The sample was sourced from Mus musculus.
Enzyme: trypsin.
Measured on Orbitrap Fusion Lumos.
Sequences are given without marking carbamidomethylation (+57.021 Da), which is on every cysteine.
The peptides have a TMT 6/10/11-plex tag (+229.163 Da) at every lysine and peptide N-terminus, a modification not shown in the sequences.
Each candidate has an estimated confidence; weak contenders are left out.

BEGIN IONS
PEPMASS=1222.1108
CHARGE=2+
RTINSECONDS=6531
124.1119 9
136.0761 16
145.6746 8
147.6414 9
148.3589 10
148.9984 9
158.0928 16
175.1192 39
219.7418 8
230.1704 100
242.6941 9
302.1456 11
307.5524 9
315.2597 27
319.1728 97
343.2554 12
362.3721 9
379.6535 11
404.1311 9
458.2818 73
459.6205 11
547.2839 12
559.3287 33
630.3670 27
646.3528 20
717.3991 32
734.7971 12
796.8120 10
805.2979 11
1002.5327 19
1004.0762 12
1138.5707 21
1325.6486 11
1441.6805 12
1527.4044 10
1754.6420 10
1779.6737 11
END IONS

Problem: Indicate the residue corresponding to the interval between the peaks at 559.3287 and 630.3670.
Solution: Measured gap 71.0383 versus residue mass 71.0371: a match to alanine (A).

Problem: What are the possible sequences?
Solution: IDTASLGDSTDSYIEVLDGSR
Reliability: secure
Competing matches: -

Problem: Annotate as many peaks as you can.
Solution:
- 175.1192: y1
- 319.1728: y3
- 547.2839: y5
- 646.3528: y6
- 1138.5707: y10
- 1441.6805: y13
- 343.2554: b1
- 458.2818: b2
- 559.3287: b3
- 630.3670: b4
- 717.3991: b5
- 1002.5327: b8
- 158.0928: y1-NH3
- 302.1456: y3-NH3
- 315.2597: a1
- 136.0761: immonium Y
- 230.1704: cleaved tag